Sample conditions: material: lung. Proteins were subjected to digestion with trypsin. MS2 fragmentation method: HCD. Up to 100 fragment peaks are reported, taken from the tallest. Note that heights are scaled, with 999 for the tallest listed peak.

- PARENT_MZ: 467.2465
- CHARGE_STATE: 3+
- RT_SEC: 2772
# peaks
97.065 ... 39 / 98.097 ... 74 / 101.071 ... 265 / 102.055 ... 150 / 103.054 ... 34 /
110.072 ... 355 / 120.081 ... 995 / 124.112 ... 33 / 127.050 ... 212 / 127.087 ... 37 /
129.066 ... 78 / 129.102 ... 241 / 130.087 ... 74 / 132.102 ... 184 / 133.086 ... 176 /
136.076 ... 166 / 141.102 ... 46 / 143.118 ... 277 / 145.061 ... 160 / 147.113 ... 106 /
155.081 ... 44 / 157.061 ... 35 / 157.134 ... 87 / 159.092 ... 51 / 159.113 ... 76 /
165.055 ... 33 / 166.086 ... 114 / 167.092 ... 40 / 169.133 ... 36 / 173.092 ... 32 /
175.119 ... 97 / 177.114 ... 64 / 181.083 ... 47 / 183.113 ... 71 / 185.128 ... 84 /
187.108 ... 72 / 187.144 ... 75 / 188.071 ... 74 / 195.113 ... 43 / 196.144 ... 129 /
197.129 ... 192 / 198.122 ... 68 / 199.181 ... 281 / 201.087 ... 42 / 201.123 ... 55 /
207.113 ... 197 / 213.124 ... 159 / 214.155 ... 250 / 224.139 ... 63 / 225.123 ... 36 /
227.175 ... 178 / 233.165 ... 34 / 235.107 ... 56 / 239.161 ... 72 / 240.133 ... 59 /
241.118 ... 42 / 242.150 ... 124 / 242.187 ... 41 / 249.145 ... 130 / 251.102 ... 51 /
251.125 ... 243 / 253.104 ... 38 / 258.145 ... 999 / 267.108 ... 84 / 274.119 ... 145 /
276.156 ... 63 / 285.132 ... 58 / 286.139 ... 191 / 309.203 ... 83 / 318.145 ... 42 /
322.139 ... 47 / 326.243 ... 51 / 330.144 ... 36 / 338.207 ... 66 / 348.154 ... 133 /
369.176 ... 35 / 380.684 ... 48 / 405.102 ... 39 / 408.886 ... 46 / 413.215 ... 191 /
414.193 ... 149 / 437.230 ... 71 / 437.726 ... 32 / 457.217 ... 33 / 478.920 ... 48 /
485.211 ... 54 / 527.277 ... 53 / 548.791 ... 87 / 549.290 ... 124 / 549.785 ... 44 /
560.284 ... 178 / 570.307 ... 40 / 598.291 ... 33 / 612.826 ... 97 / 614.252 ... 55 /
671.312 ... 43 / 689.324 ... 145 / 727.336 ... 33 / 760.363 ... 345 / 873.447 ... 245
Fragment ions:
y1 +K	147.113
y2 +E	276.156
y3 +H	413.215
y3 2+	207.113
y4 +F	560.284
y5 +E	689.324
y6 +A	760.363
y6 2+	380.684
y7 +L	873.447
y7 2+	437.230
b2 +[+57.0215]-DL	286.139
b3 +Q	414.193
b4 +I	527.277
y1-H2O	129.102
y1-NH3	130.087
y5-H2O	671.312
y9-H2O 2+	548.791
y9-NH3 2+	549.290
a1	145.061
a2	258.145
LA-CO internal	157.134
AE-CO internal	173.092
LA internal	185.128
IL-CO internal	199.181
AE internal	201.087
LQ-CO internal	214.155
IL internal	227.175
LQ internal	242.150
HE internal	267.108
FH internal	285.132
AEF-H2O internal	330.144
AEF internal	348.154
AEFH internal	485.211
immonium Q	101.071
immonium E	102.055
immonium H	110.072
immonium F	120.081
Sequence: [+57.0215]-DLQILAEFHEK (70%)